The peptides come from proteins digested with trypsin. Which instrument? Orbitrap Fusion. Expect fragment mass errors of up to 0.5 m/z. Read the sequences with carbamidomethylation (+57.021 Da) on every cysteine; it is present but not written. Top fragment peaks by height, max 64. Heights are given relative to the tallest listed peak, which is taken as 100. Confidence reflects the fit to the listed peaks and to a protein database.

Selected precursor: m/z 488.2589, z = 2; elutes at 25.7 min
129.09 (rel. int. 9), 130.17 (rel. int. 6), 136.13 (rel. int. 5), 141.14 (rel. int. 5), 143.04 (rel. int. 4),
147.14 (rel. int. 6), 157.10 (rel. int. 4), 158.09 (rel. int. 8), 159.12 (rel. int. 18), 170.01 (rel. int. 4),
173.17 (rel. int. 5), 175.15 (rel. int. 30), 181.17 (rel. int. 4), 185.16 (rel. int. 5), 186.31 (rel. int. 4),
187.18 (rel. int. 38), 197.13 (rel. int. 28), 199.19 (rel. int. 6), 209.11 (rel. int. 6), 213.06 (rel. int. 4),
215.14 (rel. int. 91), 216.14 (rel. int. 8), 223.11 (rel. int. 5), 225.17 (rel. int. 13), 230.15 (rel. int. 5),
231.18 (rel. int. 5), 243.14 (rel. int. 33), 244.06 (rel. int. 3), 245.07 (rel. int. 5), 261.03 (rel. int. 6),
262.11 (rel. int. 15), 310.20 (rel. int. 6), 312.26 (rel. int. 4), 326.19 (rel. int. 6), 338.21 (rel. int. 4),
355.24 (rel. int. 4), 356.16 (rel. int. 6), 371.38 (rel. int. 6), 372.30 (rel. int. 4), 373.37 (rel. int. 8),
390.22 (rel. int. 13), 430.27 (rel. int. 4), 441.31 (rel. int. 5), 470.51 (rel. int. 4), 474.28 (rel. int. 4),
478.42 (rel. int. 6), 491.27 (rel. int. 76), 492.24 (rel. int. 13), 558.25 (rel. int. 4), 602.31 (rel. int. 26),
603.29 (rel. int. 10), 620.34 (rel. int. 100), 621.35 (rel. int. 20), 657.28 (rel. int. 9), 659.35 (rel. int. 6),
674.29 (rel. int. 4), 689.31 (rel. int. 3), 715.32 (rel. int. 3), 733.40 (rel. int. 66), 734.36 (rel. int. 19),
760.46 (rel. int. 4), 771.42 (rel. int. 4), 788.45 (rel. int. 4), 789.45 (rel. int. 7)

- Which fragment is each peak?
  y1-H2O	157.10
y1-NH3	158.09
y1	175.15
a2	215.14
b2-H2O	225.17
b2	243.14
y2	262.11
b3-H2O	338.21
b3	356.16
y3	390.22
y4-NH3	474.28
y4	491.27
y4 isotope	492.24
y5-H2O	602.31
y5	620.34
y5 isotope	621.35
y6-H2O	715.32
y6	733.40
y6 isotope	734.36

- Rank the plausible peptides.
  ELIETQSR (99%)

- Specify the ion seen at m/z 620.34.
  m/z 620.34 is due to y5, that is, the last 5 residues (ETQSR), charge 1+.

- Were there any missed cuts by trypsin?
  Zero missed sites.

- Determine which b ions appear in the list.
  b2 and b3.